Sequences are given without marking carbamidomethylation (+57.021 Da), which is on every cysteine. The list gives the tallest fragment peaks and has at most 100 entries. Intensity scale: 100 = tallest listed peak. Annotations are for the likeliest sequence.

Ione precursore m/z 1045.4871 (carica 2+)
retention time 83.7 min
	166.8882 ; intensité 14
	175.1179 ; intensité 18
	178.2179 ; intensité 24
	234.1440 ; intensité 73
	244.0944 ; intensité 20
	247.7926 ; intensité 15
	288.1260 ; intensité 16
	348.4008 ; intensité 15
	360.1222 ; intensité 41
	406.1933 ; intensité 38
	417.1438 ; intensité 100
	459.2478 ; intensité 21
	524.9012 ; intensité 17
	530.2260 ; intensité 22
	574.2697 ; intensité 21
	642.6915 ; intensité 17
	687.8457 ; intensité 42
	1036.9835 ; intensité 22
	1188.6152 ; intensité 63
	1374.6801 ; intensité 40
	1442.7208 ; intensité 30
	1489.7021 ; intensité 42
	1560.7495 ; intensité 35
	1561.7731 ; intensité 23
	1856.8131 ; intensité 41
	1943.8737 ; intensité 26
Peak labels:
y2 +SK	234.1440
y4 +GD	406.1933
y11	1188.6152
y13 +GE	1374.6801
y13^2+	687.8457
y14 +D	1489.7021
y15 +A	1560.7495
b3 +[Acetyl]-MEG	360.1222
b4 +G	417.1438
b5 +L	530.2260
b18	1856.8131
b19 +S	1943.8737
p-17^2+	1036.9835
internal-EGG	244.0944
Sequence: [Acetyl]-MEGGLADGEPDRTSLLGDSK - strong
Modifications: acetylation on the N-terminus
Chemical formula: C85H140N24O35S
Theoretical neutral mass: 2088.9634 Da
Share of listed intensity explained: 72%
Species: Homo sapiens

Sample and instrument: Sampled organism(s): Homo sapiens. The sample: material: retinal pigment epithelium, organelle-enriched fraction; clinical group: early AMD (Minnesota Grading System stage 2). Protein digestion was performed with trypsin. MS instrument: Orbitrap Fusion Lumos.